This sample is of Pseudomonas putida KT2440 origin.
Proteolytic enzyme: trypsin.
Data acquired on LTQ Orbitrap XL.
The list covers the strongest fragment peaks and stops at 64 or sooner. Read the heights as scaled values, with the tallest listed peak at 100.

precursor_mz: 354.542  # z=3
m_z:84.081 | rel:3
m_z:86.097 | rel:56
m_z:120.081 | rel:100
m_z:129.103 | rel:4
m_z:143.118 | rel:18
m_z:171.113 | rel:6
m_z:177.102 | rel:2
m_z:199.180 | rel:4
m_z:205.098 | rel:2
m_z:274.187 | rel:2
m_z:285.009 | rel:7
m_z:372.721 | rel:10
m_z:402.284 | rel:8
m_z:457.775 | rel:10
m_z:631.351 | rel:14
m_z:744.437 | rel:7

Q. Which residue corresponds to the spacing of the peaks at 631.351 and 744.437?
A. Gap: 113.086 | Match: leucine or isoleucine (L/I) | Residue mass: 113.084

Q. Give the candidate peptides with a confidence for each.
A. FGLLNDVRK (prob. 99%)

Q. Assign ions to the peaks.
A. 84.08 imm(K-NH3), 86.10 imm(L/I), 120.08 imm(F), 129.10 y1-H2O, 143.12 int(GL-CO), 171.11 int(GL), 177.10 a2, 205.10 b2, 372.72 y6++, 402.28 y3, 457.78 y8++, 631.35 y5, 744.44 y6

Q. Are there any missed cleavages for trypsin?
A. 1 missed, following R8.

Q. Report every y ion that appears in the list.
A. y3, y5, y6 and y8.

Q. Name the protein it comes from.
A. lipopolysaccharide heptosyltransferase II (waaF, Q88QZ3), residues 113 to 121.

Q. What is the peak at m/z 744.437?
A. The identity of the m/z 744.437 peak is y6: the last 6 residues (LNDVRK), charge 1+.